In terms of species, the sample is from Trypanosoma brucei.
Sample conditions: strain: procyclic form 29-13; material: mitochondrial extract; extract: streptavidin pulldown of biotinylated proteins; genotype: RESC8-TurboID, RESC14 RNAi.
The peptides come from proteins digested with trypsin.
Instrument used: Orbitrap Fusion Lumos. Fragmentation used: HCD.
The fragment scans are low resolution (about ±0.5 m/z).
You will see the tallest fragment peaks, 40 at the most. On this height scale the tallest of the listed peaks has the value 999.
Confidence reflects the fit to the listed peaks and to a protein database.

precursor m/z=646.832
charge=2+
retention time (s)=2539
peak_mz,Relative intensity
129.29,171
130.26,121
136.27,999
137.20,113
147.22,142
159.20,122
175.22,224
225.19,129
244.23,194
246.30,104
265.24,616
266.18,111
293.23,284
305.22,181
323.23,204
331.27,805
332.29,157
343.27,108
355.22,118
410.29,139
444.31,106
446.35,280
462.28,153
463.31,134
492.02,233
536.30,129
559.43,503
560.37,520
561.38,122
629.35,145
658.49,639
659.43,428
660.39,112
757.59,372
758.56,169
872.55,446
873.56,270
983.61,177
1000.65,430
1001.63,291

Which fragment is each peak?
y1 = 175.22, y3 = 331.27, y4 = 446.35, y5 = 559.43, y6 = 658.49, y7 = 757.59, y8 = 872.55, y9 = 1000.65, b2 = 293.23, b4 = 536.30, y9-NH3 = 983.61, y9-H2O++ = 492.02, a2 = 265.24, y7 isotope = 758.56, y8 isotope = 873.56, y9 isotope = 1001.63

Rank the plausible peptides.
{"YEQDVVLDGVR": 0.99}